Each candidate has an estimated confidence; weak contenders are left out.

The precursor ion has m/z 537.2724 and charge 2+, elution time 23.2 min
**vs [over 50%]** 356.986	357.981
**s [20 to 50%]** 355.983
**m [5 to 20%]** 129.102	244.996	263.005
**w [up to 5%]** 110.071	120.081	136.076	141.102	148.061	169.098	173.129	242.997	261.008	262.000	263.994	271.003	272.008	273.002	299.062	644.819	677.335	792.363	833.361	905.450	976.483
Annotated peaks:
Imm-H 110.071
Imm-Y 136.076
a2 141.102
b2 169.098
y5 677.335
y6 792.363
y7 905.450
y8 976.483
Likeliest peptide: PAIDYTRHT
Match confidence: probable, 90%
Modified residues: none | Mass error: +0.1 ppm | Species: Homo sapiens | Residues the ladder does not order: Y5-T9

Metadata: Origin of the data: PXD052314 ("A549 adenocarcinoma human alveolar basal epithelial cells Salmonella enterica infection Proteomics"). The study covers Escherichia coli and Homo sapiens. Recorded for this sample: strain: A549; material: cells. A protease was not used on the sample before the peptides were measured. Data were collected with HCD fragmentation on Orbitrap Exploris 480.